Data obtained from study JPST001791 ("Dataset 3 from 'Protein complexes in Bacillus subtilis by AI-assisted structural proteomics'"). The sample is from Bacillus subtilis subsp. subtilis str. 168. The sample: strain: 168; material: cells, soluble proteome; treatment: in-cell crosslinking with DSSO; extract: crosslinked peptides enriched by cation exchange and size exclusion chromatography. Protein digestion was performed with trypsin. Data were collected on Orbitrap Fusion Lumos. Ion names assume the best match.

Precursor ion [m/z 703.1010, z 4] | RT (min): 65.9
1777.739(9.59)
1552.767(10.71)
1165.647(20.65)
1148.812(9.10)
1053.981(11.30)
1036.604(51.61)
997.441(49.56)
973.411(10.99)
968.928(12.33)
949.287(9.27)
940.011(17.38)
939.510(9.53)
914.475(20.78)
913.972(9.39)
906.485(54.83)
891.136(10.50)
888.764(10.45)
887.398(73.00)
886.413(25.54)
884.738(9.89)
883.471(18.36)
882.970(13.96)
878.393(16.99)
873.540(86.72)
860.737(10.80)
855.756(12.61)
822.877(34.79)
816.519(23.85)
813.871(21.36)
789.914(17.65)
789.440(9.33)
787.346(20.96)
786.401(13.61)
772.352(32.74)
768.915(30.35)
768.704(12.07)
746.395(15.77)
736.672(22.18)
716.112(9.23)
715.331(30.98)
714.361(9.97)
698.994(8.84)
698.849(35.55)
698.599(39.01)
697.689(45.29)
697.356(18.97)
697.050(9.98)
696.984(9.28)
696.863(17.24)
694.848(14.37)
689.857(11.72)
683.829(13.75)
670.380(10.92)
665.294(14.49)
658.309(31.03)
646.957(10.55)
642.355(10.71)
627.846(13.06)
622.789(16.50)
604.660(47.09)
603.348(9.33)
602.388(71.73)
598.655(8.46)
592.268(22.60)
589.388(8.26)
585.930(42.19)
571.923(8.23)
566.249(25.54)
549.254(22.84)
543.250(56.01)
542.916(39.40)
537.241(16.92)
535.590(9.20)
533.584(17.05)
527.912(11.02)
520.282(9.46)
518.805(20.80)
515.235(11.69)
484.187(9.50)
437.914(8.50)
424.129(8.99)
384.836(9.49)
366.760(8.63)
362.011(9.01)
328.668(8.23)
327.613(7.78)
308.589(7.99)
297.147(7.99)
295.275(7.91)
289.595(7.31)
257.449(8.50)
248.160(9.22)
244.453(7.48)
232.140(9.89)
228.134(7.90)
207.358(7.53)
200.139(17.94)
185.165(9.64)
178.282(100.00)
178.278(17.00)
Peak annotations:
m/z 248.160: y2 +TK
m/z 602.388: y6
m/z 816.519: y8 +LT
m/z 873.540: y9 +G
m/z 1036.604: y10 +Y
m/z 518.805: y10++
m/z 1165.647: y11 +E
m/z 566.249: b9++
m/z 622.789: b10++ +I
m/z 658.309: b11++ +A
m/z 715.331: b12++ +N
m/z 772.352: b13++ +N
m/z 515.235: b13+++
m/z 822.877: b14++ +T
m/z 887.398: b15++ +E
m/z 968.928: b16++ +Y
m/z 997.441: b17++ +G
m/z 665.294: b17+++
m/z 1053.981: b18++ +L
m/z 736.672: b19+++ +T
m/z 813.871: b14-H2O++
m/z 878.393: b15-H2O++
m/z 698.599: prec-H2O++++
m/z 698.849: prec-NH3++++
Proposed peptide: ARDFDHM[+15.9949]LEIANNTEYGLTGALLTK
Confidence in the match: 0.99
Formula: C122H193N33O41S; Error: -0.1 ppm; Intensity explained: 38%; Measured neutral mass: 2808.375 Da; Order not fixed by the main ion series: A1-E9, G20-L23, T24-K25